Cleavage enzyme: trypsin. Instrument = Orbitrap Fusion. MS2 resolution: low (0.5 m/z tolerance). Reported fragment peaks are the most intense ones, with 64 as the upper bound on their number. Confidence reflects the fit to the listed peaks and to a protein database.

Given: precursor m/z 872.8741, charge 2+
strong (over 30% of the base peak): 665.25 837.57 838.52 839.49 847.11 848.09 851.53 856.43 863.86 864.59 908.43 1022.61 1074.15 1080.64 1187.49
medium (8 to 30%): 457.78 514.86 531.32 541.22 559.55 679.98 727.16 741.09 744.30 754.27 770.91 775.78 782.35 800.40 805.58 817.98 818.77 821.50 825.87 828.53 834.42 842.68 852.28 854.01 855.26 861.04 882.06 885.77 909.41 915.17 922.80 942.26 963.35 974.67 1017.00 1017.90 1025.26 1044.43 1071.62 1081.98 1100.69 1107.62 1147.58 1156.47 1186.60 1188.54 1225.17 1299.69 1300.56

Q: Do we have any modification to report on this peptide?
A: Yes, it is modified: carbamidomethylation on C10.

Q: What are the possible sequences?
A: SGDWLDYGWC[Carbamidomethyl]SATAR
Reliability: confident, 99%

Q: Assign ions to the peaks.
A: 837.57 (b7) | 851.53 (y7) | 863.86 (parent-H2O^2) | 665.25 (y6) | 908.43 (y8) | 1080.64 (b9) | 909.41 (y8 13C) | 1071.62 (y9) | 1299.69 (y11) | 1300.56 (y11 13C) | 559.55 (b5) | 1186.60 (y10) | 541.22 (b5-H2O) | 531.32 (a5)